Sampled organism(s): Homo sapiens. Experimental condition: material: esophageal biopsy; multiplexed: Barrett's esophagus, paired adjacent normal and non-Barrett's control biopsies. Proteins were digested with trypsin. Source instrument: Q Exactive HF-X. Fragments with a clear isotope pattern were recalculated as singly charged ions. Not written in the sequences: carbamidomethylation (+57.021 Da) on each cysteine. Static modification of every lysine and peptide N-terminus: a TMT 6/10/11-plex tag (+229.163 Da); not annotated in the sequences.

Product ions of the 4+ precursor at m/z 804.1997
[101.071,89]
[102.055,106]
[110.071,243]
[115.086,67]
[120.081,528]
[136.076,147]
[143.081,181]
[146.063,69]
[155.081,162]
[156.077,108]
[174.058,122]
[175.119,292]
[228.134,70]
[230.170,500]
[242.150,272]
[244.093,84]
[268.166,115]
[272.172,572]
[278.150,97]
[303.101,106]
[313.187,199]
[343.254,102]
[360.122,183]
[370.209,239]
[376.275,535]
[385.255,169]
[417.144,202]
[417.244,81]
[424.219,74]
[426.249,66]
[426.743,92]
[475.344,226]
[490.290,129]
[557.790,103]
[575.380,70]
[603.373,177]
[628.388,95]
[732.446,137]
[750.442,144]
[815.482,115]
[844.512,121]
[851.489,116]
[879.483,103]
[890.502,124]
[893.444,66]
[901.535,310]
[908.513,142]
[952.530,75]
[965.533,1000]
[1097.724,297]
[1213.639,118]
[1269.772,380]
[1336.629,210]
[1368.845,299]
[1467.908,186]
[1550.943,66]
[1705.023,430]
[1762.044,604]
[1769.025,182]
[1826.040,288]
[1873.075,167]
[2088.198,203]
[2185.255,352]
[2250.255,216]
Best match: IM(+15.99)LFTGGPPTQGPGM(+15.99)VVGDELKIPIR - probable, 95%
Elemental formula: C139[13C]8H243N33[15N]2O40S2; Theoretical neutral mass: 3212.7707 Da; Share of listed intensity explained: 57%; Observed mass: 3212.770 Da; Order not fixed by the main ion series: P8-Q11, P13-M15, G18-D19, E20-I23, P24-I25
Peak annotations: Imm-Q (101.071), Imm-E (102.055), Imm-F (120.081), y1 (175.119), tag ion (230.170), b1 (343.254), y3 (385.255), PPTQ internal (424.219), b2 (490.290), a3 (575.380), b3 (603.373), b4 (750.442), b6-CH4SO (844.512), b5 (851.489), b6-H2O (890.502), b7-CH4SO (901.535), b6 (908.513), b7 (965.533), y7 (1097.724), y9 (1269.772), y10 (1368.845), y11 (1467.908), y12-CH4SO (1550.943), y14-CH4SO (1705.023), y15-CH4SO (1762.044), y14 (1769.025), y15 (1826.040), y18-CH4SO (2088.198), y19-CH4SO (2185.255)